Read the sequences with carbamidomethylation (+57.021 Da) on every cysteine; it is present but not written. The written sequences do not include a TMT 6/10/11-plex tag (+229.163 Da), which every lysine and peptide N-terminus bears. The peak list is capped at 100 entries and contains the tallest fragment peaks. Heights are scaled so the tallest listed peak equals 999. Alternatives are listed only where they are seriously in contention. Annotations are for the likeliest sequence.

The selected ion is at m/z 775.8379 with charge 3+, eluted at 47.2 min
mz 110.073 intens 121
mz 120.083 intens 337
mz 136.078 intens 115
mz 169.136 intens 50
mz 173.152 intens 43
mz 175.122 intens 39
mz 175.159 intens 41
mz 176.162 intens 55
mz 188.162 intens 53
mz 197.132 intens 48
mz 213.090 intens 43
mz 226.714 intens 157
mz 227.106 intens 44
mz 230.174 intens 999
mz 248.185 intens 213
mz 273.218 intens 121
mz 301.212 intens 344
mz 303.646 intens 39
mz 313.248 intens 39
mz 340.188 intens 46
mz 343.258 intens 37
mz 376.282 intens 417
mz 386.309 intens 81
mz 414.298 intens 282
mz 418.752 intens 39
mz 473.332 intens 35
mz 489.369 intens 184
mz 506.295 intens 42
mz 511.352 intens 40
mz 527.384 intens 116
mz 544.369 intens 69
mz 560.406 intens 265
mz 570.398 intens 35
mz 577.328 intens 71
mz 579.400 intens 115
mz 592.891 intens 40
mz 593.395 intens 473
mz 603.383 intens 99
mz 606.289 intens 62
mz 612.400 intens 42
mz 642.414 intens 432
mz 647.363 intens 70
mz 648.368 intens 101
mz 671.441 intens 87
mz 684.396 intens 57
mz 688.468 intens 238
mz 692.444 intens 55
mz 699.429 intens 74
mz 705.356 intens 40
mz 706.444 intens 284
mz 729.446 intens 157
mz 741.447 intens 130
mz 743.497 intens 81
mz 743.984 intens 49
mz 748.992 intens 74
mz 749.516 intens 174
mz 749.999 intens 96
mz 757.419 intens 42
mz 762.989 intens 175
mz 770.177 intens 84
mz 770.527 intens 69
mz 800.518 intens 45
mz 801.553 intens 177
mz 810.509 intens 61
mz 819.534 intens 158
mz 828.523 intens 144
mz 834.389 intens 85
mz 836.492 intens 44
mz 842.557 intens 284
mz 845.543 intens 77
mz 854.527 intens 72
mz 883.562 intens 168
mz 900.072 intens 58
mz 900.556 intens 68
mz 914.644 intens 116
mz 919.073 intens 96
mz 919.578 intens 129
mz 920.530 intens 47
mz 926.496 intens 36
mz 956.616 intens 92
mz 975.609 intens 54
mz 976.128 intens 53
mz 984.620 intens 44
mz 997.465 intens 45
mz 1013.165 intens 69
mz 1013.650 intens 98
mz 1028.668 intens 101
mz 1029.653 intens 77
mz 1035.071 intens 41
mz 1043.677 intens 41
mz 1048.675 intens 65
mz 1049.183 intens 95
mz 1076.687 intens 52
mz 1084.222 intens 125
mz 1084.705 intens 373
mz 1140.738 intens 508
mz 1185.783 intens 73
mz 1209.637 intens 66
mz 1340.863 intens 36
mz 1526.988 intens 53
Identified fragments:
376.282  y1 +K
489.369  y2 +L
560.406  y3 +A
688.468  y4 +Q
801.553  y5 +L
914.644  y6 +L
1043.677  y7 +E
1140.738  y8 +P
842.557  y11²⁺ +SVK
900.072  y12²⁺ +N(+0.98)
956.616  y13²⁺ +L
1013.165  y14²⁺ +I
301.212  b1 +A
414.298  b2 +I
527.384  b3 +L
642.414  b4 +N(+0.98)
729.446  b5 +S
828.523  b6 +V
1185.783  b7 +K
593.395  b7²⁺
706.444  b9²⁺ +PE
762.989  b10²⁺ +L
819.534  b11²⁺ +L
883.562  b12²⁺ +Q
919.073  b13²⁺ +A
671.441  y4-NH3
810.509  b6-H2O
273.218  a1
800.518  a6
227.106  PE internal
340.188  PEL internal
544.369  SVK internal
230.174  intact tag
919.578  b13²⁺+i
1013.650  y14²⁺+i
Potential peptides:
1) AILN(+0.98)SVKPELLQALK, probability 0.99
Modified residues: deamidation on N4
Formula: C99[13C]12H192N21[15N]3O28
Theoretical neutral mass: 2324.4652 Da
Explained intensity: 58%
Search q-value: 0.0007
Source protein: ATP synthase subunit alpha, mitochondrial (ATPA, P92549)
Protein's organism: Arabidopsis thaliana
Residues the ladder does not order: none

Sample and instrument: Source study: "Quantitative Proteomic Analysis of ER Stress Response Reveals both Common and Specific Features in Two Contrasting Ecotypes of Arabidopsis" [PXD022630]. The sample originates from Arabidopsis thaliana. The study compares the proteome response to endoplasmic reticulum stress, induced by tunicamycin, in seedlings of two Arabidopsis ecotypes (Col and Ler) differing in stress sensitivity, with a bzip28 bzip60 double mutant in the Col background as a further control. Untreated and treated seedlings were analysed in three biological replicates using TMT isobaric labelling, so each run holds a mix of conditions. Sample details: material: whole seedlings. The enzyme used for digestion was trypsin. Setup: Q Exactive, HCD.